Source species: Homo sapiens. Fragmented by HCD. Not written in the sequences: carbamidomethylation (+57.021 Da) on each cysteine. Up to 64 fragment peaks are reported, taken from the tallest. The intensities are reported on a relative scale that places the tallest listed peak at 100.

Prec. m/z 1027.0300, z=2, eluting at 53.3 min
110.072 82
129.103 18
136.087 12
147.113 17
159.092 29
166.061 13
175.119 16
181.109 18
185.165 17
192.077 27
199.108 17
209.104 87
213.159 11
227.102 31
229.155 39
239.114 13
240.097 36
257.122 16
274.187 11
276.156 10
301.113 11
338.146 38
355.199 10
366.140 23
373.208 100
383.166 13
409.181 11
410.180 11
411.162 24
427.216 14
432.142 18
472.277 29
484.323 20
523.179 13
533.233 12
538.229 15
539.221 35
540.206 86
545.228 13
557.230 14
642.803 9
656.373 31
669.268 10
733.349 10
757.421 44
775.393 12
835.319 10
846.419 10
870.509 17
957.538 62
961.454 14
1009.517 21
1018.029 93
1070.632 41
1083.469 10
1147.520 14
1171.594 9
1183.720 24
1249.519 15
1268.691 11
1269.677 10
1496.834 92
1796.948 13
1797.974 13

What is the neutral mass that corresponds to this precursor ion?
2052.045 Da, found by subtracting 1.00728 from the m/z and multiplying the difference by 2.

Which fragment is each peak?
y2 229.16, y4 484.32, y6 656.37, y7 757.42, y8 870.51, y9 957.54, y10 1070.63, y11 1183.72, y14 1496.83, y17 1796.95, b2 257.12, b5 557.23, b2-18 239.11, b2-17 240.10, b4-18 410.18, b4-17 411.16, b5-18 539.22, b5-17 540.21, p-18^2 1018.03, internal-EP-28 199.11, internal-EP 227.10, internal-GNE 301.11, internal-PSQ[Deamidated]I 427.22

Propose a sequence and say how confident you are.
QQGNEPSQ[Deamidated]ILSLTGDRVPL
Match confidence: very strong, 99%
Lower-ranked matches: -